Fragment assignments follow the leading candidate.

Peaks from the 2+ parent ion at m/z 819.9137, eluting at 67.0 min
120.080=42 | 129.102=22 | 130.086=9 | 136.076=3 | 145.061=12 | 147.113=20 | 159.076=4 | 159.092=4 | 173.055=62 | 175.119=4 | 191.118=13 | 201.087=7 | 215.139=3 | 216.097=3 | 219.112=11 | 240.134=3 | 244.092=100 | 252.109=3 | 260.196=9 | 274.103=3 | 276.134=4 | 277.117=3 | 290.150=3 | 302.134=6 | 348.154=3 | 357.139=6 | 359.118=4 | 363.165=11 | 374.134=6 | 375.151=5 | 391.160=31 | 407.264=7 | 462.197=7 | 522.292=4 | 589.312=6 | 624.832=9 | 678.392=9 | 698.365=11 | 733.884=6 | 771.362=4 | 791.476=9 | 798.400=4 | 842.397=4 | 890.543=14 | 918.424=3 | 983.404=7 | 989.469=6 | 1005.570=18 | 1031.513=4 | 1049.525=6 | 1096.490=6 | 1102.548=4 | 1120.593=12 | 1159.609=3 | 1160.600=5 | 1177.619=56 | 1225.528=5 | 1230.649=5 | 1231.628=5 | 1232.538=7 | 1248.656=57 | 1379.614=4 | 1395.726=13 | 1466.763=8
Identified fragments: [(147.113, "y1"), (260.196, "y2"), (407.264, "y3"), (522.292, "y4"), (678.392, "y5"), (791.476, "y6"), (890.543, "y7"), (1005.570, "y8"), (1120.593, "y9"), (1177.619, "y10"), (589.312, "y10^2+"), (1248.656, "y11"), (624.832, "y11^2+"), (1395.726, "y12"), (698.365, "y12^2+"), (1466.763, "y13"), (733.884, "y13^2+"), (173.055, "b1"), (244.092, "b2"), (391.160, "b3"), (462.197, "b4"), (1379.614, "b12"), (129.102, "y1-H2O"), (130.086, "y1-NH3"), (1159.609, "y10-H2O"), (1160.600, "y10-NH3"), (1230.649, "y11-H2O"), (1231.628, "y11-NH3"), (145.061, "a1"), (216.097, "a2"), (363.165, "a3"), (191.118, "internal AF-CO"), (219.112, "internal AF"), (276.134, "internal FAG"), (290.150, "internal AFA"), (359.118, "internal AGDD"), (120.080, "F immonium")]
Peptide matches: {"(+43.01)-EAFAGDDVIRDFLK": "very high, 99%"}
Modified residues: carbamylation on the N-terminus; Calculated mass: 1637.8049 Da; Mass error: +4.8 ppm; Cleavages seen: 13 of 13; Measured neutral mass: 1637.813 Da; Stretches of unproven order: none

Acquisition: The origin of the sample is Homo sapiens. The sample: clinical group: histologically normal; time: fetal; material: testis; extract: basic reversed-phase peptide fractionation; method: basic reversed-phase fractionation, LTQ Orbitrap Elite; fraction: 09. The protease used was trypsin. Note that fragmentation was by HCD.